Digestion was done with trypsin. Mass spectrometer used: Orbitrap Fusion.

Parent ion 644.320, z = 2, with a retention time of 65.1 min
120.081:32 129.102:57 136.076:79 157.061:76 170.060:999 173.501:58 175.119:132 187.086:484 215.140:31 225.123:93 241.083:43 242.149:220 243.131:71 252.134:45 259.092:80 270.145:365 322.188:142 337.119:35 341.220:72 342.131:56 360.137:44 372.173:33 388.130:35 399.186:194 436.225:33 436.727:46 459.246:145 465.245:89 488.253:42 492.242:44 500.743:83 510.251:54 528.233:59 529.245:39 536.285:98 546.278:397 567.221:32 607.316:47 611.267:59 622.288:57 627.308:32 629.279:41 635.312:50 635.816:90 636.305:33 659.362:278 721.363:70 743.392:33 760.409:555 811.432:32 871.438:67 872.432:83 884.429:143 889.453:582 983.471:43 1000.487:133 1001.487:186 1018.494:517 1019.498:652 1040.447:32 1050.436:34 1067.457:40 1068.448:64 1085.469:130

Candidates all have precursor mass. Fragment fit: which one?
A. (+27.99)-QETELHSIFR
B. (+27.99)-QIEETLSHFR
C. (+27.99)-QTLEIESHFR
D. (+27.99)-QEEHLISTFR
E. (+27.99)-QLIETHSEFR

The answer is B, (+27.99)-QIEETLSHFR. Matching the b and y ions to the spectrum gives 5 for A, 13 for B, 5 for C, 3 for D and 5 for E.

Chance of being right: 90%
Fragment assignments: 120.08: imm(F), 157.06: b1, 175.12: y1, 215.14: TL internal, 241.08: EE-H2O internal, 242.15: a2, 252.13: b2-H2O, 259.09: EE internal, 270.15: b2, 322.19: y2, 342.13: EET-H2O internal, 360.14: EET internal, 372.17: IEE internal, 399.19: b3, 436.23: y7-H2O 2+, 459.25: y3, 500.74: y8-H2O 2+, 528.23: b4, 546.28: y4, 611.27: b5-H2O, 629.28: b5, 635.31: prec-H2O 2+, 659.36: y5, 760.41: y6, 871.44: y7-H2O, 872.43: y7-NH3, 889.45: y7, 1000.49: y8-H2O, 1018.49: y8, 1019.50: y8 M+1